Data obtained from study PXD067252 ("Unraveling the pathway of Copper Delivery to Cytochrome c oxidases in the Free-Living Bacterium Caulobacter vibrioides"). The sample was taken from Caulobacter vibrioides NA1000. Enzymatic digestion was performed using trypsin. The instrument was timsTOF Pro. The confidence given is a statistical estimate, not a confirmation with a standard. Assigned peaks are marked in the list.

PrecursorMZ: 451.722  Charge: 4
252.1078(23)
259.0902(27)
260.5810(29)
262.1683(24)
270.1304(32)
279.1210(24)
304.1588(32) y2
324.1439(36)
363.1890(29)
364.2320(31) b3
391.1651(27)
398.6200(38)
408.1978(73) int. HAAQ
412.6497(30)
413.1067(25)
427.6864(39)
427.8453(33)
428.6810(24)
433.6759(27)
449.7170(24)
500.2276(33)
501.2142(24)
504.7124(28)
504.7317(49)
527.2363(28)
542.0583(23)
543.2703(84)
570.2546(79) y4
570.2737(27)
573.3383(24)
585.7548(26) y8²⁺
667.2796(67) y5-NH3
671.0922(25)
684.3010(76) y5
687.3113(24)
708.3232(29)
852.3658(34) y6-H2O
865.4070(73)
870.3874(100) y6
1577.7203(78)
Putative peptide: IIHAAQYHWNHEER (confidence 99%)
Modifications: none | Calculated mass: 1802.8601 Da | Explained intensity: 33% | Protein match: Uncharacterized protein (CCNA_00425, A0A0H3C3P6) | Residues the ladder does not order: I1-H3, A4-Q6, Y7-H8, H11-E12, E13-R14